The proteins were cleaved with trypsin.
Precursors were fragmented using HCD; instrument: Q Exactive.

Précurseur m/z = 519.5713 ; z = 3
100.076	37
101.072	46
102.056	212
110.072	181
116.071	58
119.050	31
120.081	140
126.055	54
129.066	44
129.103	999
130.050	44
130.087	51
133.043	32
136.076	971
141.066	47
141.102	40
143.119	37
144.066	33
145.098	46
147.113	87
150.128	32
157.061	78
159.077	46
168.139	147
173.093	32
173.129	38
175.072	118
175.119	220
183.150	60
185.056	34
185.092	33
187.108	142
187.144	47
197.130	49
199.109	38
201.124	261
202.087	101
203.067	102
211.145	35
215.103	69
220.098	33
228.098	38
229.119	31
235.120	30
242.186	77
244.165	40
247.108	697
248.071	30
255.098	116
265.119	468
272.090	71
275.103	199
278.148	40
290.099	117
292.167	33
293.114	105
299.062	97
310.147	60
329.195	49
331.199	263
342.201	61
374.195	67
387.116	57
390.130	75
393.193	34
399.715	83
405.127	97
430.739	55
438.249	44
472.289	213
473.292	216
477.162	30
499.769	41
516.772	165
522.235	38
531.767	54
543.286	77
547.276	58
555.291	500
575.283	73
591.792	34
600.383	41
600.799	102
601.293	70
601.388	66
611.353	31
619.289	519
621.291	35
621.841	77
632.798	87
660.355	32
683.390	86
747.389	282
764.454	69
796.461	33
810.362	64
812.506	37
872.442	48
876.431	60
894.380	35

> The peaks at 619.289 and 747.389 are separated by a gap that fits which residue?
They sit 128.100 apart, and that matches lysine (K) (residue mass 128.095).

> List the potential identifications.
{"EYDSSDLKPEAM[+15.9949]R": 0.99}

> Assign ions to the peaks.
ion	m/z
a1+	102.056
immonium Y	136.076
y1+	175.119
a2+	265.119
DSS-H2O internal	272.090
b2-H2O+	275.103
y5-CH4SO++	278.148
DSS internal	290.099
b2+	293.114
y5++	310.147
y3-CH4SO+	329.195
y6++	374.195
b3-H2O+	390.130
y3+	393.193
DSSD internal	405.127
y7++	430.739
b4-H2O+	477.162
y9-CH4SO++	499.769
y4+	522.235
y9++	531.767
y10-CH4SO++	543.286
y5-CH4SO+	555.291
y10++	575.283
y11-CH4SO++	600.799
y5+	619.289
y11++	632.798
y6-CH4SO+	683.390
y6+	747.389

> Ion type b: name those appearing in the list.
b2.

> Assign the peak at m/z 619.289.
The ion at m/z 619.289 is y5+, corresponding to the last 5 residues (PEAMR), charge 1+.

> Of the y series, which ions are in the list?
y1, y3, y4, y5, y6, y7, y9, y10 and y11.

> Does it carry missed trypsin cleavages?
None.